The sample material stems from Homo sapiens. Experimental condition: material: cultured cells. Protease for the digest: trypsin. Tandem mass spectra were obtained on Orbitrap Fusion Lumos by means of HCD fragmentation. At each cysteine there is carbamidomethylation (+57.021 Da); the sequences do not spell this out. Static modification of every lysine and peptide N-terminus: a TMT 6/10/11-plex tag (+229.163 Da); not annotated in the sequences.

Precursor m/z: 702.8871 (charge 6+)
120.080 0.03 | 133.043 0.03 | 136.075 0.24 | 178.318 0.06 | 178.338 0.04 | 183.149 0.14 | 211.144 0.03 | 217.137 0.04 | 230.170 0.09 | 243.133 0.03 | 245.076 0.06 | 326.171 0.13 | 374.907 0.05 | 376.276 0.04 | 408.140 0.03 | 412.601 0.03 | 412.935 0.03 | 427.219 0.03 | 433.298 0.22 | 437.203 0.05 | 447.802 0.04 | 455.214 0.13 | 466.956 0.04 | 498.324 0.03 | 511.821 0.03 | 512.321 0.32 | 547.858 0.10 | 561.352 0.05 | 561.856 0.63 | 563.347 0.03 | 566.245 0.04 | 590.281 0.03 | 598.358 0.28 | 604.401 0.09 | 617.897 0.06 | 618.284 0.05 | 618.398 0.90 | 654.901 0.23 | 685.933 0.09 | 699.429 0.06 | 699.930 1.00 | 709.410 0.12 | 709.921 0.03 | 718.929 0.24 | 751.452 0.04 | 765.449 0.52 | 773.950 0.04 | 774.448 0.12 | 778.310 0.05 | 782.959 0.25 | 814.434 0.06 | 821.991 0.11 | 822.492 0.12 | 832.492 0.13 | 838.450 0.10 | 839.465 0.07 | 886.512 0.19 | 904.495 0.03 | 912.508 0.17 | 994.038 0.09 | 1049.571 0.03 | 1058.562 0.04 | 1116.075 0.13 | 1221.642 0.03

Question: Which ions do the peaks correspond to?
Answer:
y1 376.276
y2 433.298
y4 709.410
y5 838.450
y6++ 598.358
y7++ 654.901
y8++ 718.929
y9++ 782.959
y10++ 832.492
y11++ 912.508
y12++ 994.038
y13++ 1058.562
y14++ 1116.075
y16+++ 814.434
b4++ 447.802
b5++ 512.321
b6++ 561.856
b6+++ 374.907
b7++ 618.398
b7+++ 412.601
b8++ 699.930
b8+++ 466.956
b9++ 765.449
b10++ 821.991
b11++ 886.512
y8-H2O++ 709.921
y9-H2O++ 773.950
y9-NH3++ 774.448
internal PI-CO 183.149
internal PI 211.144
internal LE 243.133
internal DE 245.076
internal PID 326.171
internal DEY 408.140
internal EPID 455.214
internal PIDEYC 778.310
immonium F 120.080
immonium C(cam) 133.043
immonium Y 136.075
intact tag 230.170
b7+++ iso1 412.935
b10++ iso1 822.492

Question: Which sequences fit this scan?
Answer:
  KHGLEVIYMIEPIDEYCVQQLKEFEGK: confident

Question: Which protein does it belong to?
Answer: Heat shock protein HSP 90-alpha (HSP90AA1, P07900), residues 513 to 539.

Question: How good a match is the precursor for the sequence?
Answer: Against the calculated m/z of 702.8876, the error is -0.8 ppm.